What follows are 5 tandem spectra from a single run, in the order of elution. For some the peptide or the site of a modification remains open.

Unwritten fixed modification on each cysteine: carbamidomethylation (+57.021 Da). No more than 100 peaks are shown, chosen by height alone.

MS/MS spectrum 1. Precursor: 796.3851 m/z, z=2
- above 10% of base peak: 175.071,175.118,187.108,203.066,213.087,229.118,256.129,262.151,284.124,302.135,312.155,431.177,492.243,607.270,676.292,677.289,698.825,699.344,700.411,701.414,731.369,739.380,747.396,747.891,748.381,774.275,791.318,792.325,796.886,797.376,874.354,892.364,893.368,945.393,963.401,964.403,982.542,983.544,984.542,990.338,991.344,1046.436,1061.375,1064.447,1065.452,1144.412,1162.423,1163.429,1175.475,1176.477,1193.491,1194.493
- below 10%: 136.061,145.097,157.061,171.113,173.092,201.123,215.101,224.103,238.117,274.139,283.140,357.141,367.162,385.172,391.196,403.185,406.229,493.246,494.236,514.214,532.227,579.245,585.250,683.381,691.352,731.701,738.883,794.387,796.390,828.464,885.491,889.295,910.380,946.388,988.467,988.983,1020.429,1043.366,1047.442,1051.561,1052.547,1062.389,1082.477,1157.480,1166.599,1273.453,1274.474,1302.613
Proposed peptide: LGASNS(ph)PGQPNSVKR, probability 65%; or LGAS(ph)NSPGQPNSVKR, probability 30%
Positional isomers that this scan does not fully resolve.
Peak identities under the best match: {"175.118": "y1", "700.411": "y6", "828.464": "y7", "885.491": "y8", "982.542": "y9", "171.113": "b2", "892.364": "b9", "683.381": "y6-17", "406.229": "y7-17(2+)", "1051.561": "y10-98", "794.387": "b9-98", "874.354": "b9-18", "747.396": "parent-98(2+)", "283.140": "int. PGQ", "494.236": "int. PGQPN", "701.414": "y6 13C", "893.368": "b9 13C", "983.544": "y9 13C", "984.542": "y9 13C2"}

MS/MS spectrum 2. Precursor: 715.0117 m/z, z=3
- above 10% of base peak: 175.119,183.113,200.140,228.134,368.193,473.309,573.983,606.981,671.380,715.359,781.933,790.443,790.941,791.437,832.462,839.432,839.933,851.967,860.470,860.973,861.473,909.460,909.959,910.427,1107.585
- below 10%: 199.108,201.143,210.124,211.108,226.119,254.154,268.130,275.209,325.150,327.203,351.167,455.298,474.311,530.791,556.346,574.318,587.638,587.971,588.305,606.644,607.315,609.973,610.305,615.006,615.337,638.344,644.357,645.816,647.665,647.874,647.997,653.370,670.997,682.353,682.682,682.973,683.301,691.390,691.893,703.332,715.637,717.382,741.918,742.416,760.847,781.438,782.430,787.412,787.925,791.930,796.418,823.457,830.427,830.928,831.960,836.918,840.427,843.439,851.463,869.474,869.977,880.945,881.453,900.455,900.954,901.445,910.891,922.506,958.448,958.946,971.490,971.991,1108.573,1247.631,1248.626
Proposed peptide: NLGT(ph)PTSSTPRPSIT(ph)PTKK, probability 85%; or NLGT(ph)PTSSTPRPS(ph)ITPTKK, probability 5%
Positional isomers that this scan does not fully resolve.
Share of listed intensity explained: 50%
Peak identities under the best match: {"275.209": "y2", "473.309": "y4", "1107.585": "y9", "839.432": "y15(2+)", "958.448": "y17(2+)", "228.134": "b2", "455.298": "y4-18", "556.346": "y5-98", "647.874": "y12-98(2+)", "691.390": "y13-98(2+)", "741.918": "y14-98(2+)", "790.443": "y15-98(2+)", "830.427": "y15-18(2+)", "830.928": "y15-17(2+)", "880.945": "y16-98(2+)", "909.460": "y17-98(2+)", "210.124": "b2-18", "211.108": "b2-17", "268.130": "b3-17", "368.193": "b4-98", "200.140": "a2", "682.353": "parent-98(3+)", "199.108": "int. PT", "327.203": "int. PTK", "201.143": "a2 13C", "474.311": "y4 13C", "682.682": "parent-98(3+) 13C", "691.893": "y13-98(2+) 13C", "742.416": "y14-98(2+) 13C", "790.941": "y15-98(2+) 13C", "791.437": "y15-98(2+) 13C2", "839.933": "y15(2+) 13C", "840.427": "y15(2+) 13C2", "881.453": "y16-98(2+) 13C", "909.959": "y17-98(2+) 13C", "958.946": "y17(2+) 13C"}

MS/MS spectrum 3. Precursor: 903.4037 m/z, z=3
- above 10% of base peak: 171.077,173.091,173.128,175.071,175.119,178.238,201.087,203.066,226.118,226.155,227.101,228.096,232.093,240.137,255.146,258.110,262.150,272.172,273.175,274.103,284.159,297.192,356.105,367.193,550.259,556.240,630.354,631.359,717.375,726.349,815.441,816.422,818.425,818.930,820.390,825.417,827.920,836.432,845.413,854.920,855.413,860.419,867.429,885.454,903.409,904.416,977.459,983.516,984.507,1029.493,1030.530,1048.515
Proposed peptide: SSGAT(ph)PVSGPPPPSASST(ph)PAGQPTAVSR, probability 25%; or SSGAT(ph)PVSGPPPPSASS(ph)TPAGQPTAVSR, probability 15%; or SSGAT(ph)PVSGPPPPSAS(ph)STPAGQPTAVSR, probability 15%; or SSGAT(ph)PVSGPPPPS(ph)ASSTPAGQPTAVSR, probability 5%
Positional isomers that this scan does not fully resolve.
Peak identities under the best match: {"175.119": "y1", "262.150": "y2", "630.354": "y6", "815.441": "y8", "983.516": "y10", "175.071": "b2", "232.093": "b3", "726.349": "b9-98", "903.409": "parent(3+)", "226.118": "int. PAG", "284.159": "int. PVS", "631.359": "y6 13C"}

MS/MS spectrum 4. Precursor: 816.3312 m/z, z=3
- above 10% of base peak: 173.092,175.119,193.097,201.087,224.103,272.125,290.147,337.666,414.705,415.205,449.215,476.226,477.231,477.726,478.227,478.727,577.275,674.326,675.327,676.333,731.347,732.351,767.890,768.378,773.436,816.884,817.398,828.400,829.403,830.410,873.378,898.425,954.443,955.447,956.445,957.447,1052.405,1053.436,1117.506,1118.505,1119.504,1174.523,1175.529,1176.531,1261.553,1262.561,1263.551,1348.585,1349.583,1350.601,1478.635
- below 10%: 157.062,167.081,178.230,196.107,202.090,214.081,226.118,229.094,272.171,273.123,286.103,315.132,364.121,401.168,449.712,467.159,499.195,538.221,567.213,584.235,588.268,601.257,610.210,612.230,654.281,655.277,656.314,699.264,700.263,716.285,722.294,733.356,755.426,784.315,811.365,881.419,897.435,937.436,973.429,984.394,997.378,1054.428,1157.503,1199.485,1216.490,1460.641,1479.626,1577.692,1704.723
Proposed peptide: AEAENNSGVESSGYGS(ph)PGPTWDR, probability 99%
Share of listed intensity explained: 73%
Peak identities: {"175.119": "y1", "290.147": "y2", "476.226": "y3", "577.275": "y4", "674.326": "y5", "337.666": "y5(2+)", "731.347": "y6", "828.400": "y7", "414.705": "y7(2+)", "201.087": "b2", "272.125": "b3", "401.168": "b4", "716.285": "b7", "273.123": "y2-17", "656.314": "y5-18", "811.365": "y7-17", "449.215": "y8-98(2+)", "954.443": "y9-98", "477.726": "y9-98(2+)", "1117.506": "y10-98", "1174.523": "y11-98", "1261.553": "y12-98", "1348.585": "y13-98", "612.230": "b6-17", "699.264": "b7-17", "984.394": "b10-17", "173.092": "a2", "229.094": "int. NN", "315.132": "int. AEN", "202.090": "b2 13C", "449.712": "y8-98(2+) 13C", "477.231": "y3 13C", "478.227": "y9-98(2+) 13C", "478.727": "y9-98(2+) 13C2", "675.327": "y5 13C", "676.333": "y5 13C2", "700.263": "b7-17 13C", "732.351": "y6 13C", "733.356": "y6 13C2", "829.403": "y7 13C", "830.410": "y7 13C2", "955.447": "y9-98 13C", "956.445": "y9-98 13C2", "957.447": "y9-98 13C3", "1118.505": "y10-98 13C", "1119.504": "y10-98 13C2", "1175.529": "y11-98 13C", "1176.531": "y11-98 13C2", "1262.561": "y12-98 13C"}

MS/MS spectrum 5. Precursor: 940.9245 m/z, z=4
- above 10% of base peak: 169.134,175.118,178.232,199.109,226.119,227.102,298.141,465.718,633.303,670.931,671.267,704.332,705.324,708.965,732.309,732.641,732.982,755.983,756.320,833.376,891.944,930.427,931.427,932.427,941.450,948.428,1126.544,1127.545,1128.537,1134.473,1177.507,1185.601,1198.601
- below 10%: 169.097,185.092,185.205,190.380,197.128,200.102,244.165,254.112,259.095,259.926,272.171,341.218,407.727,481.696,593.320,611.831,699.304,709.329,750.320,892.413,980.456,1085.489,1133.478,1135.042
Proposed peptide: SPSSS(ph)PSSSAPEPQHSEHNLAAVAQAPVPEATGGAGDR, probability 30%; or SPS(ph)SSPSSSAPEPQHSEHNLAAVAQAPVPEATGGAGDR, probability 10%; or SPSSSPS(ph)SSAPEPQHSEHNLAAVAQAPVPEATGGAGDR, probability 10%; or SPSSSPSSS(ph)APEPQHSEHNLAAVAQAPVPEATGGAGDR, probability 10%
Positional isomers that this scan does not fully resolve.
Peak identities under the best match: {"175.118": "y1", "633.303": "y7", "704.332": "y8", "833.376": "y9", "930.427": "y10", "465.718": "y10(2+)", "1126.544": "y12", "185.092": "b2", "670.931": "b19(3+)", "732.309": "b21(3+)", "1133.478": "b22(2+)", "755.983": "b22(3+)", "254.112": "b3-18", "699.304": "b8-98", "169.097": "int. AP", "169.134": "int. PV-28", "197.128": "int. PV", "199.109": "int. PE-28", "200.102": "int. AQ", "226.119": "int. PQ", "227.102": "int. PE", "298.141": "int. APE", "671.267": "b19(3+) 13C", "732.641": "b21(3+) 13C", "732.982": "b21(3+) 13C2", "756.320": "b22(3+) 13C", "931.427": "y10 13C", "932.427": "y10 13C2", "1127.545": "y12 13C"}

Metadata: In terms of species, the sample is from Mus musculus. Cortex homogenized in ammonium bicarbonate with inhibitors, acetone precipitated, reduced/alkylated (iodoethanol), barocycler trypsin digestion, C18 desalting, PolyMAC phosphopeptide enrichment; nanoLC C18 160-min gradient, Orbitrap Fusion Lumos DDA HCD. Experimental condition: strain: C57; material: sensorimotor cortex homogenate; treatment: alpha-synuclein preformed fibrils; time: 3 months post-injection; extract: phosphopeptide enrichment (PolyMAC). Proteins were digested with trypsin. The fragmentation method was HCD, and the measurements were made on Orbitrap Fusion Lumos.